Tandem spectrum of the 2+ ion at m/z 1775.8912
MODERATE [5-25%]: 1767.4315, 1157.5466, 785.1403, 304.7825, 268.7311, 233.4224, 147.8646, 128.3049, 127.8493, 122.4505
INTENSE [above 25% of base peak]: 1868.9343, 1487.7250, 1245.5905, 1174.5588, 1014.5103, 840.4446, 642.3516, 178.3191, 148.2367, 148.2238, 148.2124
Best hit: QAAATAATSTSAAAALEPVPEGVSTQITDPTPATEPK (0.60) / none of these (0.40)
Interpreted peaks:
642.3516: y(6)
840.4446: y(8)
1174.5588: b(14)
1245.5905: b(15)
1487.7250: b(17)
1157.5466: b(14)-17

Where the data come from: Species listed for the study: Yarrowia lipolytica and Rhodotorula toruloides. Digestion protease: trypsin. The method of fragmentation was HCD.